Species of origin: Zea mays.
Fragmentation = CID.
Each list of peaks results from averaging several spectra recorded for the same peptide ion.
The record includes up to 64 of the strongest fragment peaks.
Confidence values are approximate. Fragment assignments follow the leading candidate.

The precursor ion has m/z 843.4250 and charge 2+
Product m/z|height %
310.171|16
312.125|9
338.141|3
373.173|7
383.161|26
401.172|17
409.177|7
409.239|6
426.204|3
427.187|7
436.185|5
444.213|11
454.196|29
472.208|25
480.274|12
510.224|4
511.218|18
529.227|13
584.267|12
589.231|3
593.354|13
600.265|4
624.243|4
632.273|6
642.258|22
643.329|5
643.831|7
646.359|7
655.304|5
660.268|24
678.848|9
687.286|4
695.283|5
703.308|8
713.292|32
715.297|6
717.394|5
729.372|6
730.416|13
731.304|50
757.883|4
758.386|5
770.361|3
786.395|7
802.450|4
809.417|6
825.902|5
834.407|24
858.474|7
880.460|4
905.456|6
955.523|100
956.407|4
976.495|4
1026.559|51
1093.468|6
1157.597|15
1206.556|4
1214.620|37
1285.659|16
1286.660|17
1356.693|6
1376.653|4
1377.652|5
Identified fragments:
ion	m/z
y2	310.17
b5-H2O	312.13
a6	373.17
b6-H2O	383.16
b6	401.17
y3	409.24
a7	444.21
b7-H2O	454.20
b7	472.21
y4	480.27
b8-H2O	511.22
b8	529.23
y5	593.35
a9	632.27
b9-H2O	642.26
y13++	643.33
b9	660.27
y14++	678.85
a10	703.31
b10-H2O	713.29
y15++	729.37
y6	730.42
b10	731.30
y16++	757.88
y16++ iso1	758.39
b18++	770.36
y17++	786.40
parent-H2O++	834.41
y8	858.47
y9	955.52
b13	956.41
y10	1026.56
b14	1093.47
y11	1157.60
b15	1206.56
y12	1214.62
y13	1285.66
y13 iso1	1286.66
y14	1356.69
b17	1376.65
b17 iso1	1377.65
Top hit: GGGGTAAGMAPGAHLAVYK
Estimated confidence: 0.99
Competing matches: none
Modifications: none; Calculated mass: 1684.8355 Da; Share of listed intensity explained: 85%; Cleavages seen: 16 of 18